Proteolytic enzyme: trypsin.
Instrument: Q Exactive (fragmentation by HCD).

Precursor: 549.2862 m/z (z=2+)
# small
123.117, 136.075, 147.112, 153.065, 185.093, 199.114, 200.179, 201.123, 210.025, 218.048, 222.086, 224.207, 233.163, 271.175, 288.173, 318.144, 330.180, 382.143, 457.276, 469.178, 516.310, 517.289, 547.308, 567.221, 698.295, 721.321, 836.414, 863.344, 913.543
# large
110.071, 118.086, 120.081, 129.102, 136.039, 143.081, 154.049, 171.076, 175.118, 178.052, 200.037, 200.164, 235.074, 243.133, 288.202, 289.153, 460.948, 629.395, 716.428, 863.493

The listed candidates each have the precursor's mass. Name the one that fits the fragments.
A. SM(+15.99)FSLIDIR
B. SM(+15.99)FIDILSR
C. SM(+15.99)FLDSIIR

A, sequence SM(+15.99)FSLIDIR. b and y ions matched to peaks: 9 for A, 6 for B and 6 for C.

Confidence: 99%
Identified fragments:
mz,ion
175.118,y1
288.202,y2
516.310,y4
629.395,y5
716.428,y6
863.493,y7
235.074,b2
382.143,b3
469.178,b4
271.175,y2-NH3
171.076,b2-CH4SO
318.144,b3-CH4SO
517.289,precursor-CH4SO++
201.123,int(SL)
120.081,imm F